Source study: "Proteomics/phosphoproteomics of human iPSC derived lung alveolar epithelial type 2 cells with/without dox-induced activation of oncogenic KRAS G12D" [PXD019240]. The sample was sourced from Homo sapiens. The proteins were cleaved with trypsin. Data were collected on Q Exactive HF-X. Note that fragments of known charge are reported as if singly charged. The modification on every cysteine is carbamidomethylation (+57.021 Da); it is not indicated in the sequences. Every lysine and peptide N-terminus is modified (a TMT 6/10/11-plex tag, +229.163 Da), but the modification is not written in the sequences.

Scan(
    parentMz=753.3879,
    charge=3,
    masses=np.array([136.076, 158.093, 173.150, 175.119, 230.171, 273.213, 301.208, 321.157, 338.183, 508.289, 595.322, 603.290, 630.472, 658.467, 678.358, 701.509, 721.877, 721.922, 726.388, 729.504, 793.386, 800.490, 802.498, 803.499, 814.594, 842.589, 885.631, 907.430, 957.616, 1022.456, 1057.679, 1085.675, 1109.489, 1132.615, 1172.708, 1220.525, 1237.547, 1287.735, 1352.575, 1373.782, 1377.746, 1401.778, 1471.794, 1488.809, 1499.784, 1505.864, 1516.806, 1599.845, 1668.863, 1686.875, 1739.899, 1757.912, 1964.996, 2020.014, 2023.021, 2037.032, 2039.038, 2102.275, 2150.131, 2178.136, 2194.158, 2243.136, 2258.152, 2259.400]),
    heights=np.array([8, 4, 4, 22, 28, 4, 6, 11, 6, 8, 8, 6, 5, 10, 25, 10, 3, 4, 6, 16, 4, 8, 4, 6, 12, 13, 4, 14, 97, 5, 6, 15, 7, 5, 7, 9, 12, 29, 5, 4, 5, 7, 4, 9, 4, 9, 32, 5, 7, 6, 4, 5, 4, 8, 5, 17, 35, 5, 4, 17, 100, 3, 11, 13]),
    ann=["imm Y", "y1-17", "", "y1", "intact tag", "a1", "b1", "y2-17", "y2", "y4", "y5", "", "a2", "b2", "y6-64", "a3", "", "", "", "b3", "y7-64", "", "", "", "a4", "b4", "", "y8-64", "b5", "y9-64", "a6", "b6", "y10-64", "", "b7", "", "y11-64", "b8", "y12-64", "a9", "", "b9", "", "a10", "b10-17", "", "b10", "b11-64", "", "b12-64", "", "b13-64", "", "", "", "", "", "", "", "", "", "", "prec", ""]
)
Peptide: AKALDQSDNDM(ox)SAVYR
Confidence: firm
Molecular formula: C89[13C]8H158N24[15N]2O33S; Calculated mass: 2257.1414 Da; Error: +0.2 ppm; Backbone bonds with an ion: 14 of 15; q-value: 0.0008; Measured neutral mass: 2257.142 Da; Order not fixed by the main ion series: A13-V14